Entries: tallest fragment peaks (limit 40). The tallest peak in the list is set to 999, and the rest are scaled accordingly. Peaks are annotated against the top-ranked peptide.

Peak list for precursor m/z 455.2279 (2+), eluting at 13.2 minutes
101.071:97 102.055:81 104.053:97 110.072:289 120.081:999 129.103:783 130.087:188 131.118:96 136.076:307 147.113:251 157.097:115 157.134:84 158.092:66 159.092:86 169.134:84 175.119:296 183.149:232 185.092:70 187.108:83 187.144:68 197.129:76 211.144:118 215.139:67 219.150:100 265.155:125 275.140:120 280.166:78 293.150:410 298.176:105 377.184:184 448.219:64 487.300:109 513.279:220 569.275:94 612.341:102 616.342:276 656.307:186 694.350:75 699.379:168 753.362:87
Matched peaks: 120.081 [immonium F]; 129.103 [a2+]; 147.113 [y1+]; 130.087 [y1-NH3+]; 656.307 [y6+]; 377.184 [y7++]; 157.097 [b2+]; 104.053 [immonium M]; 569.275 [y5+]; 753.362 [y7+]; 169.134 [VP-CO internal]; 197.129 [VP internal]; 185.092 [PS internal]
Best candidate: GVPSSGFMK [98%]
Elemental formula: C40H64N10O12S
Calculated mass: 908.4426 Da
Share of listed intensity explained: 45%
Bonds covered: 4 of 8
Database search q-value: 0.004
Neutral mass: 908.441 Da
Order not fixed by the main ion series: G1-V2, S5-M8

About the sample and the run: Source species: Saccharomyces cerevisiae. Sample conditions: material: affinity-purified protein complexes from cell lysate; medium: YPD rich medium; time: grown to OD600 1.0; extract: anti-FLAG or IgG bead affinity purification, on-bead trypsin digest. Proteins were digested with trypsin. Which instrument and fragmentation? Q Exactive HF and HCD.